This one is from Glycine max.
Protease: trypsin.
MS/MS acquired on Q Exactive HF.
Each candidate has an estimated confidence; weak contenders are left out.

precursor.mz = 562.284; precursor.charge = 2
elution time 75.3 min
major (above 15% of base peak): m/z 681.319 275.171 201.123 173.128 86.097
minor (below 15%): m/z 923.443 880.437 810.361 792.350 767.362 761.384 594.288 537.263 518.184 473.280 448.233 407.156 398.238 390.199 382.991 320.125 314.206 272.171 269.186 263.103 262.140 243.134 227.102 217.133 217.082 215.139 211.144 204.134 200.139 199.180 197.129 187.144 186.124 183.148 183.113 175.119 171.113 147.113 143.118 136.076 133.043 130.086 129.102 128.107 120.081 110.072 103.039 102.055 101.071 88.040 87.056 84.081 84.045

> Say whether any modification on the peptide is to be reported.
No, none to report.

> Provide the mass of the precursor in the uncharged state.
Taking the proton mass 1.00728 off the m/z and then multiplying by 2 gives 1122.553 Da.

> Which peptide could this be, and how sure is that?
SLIESGFDAGK
How sure: very strong, 99%

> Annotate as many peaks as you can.
84.05 [immonium E-H2O], 84.08 [immonium K-NH3], 86.10 [immonium L/I], 88.04 [immonium D], 102.06 [immonium E], 120.08 [immonium F], 129.10 [y1-H2O], 130.09 [y1-NH3], 147.11 [y1], 173.13 [a2], 183.11 [b2-H2O], 186.12 [y2-H2O], 201.12 [b2], 204.13 [y2], 215.14 [internal IE-CO], 217.08 [internal ES], 243.13 [internal IE], 263.10 [internal FD], 275.17 [y3], 314.21 [b3], 320.13 [internal GFD], 390.20 [y4], 407.16 [internal SGFD], 537.26 [y5], 594.29 [y6], 681.32 [y7], 792.35 [y8-H2O], 810.36 [y8], 923.44 [y9]

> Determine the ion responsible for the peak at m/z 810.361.
Peak at m/z 810.361, assigned y8: the last 8 residues (ESGFDAGK), charge 1+.

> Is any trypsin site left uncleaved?
None present.

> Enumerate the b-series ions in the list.
b2 and b3.

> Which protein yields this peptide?
FAD-binding FR-type domain-containing protein (LOC100796877, I1LEP0), residues 187 to 197.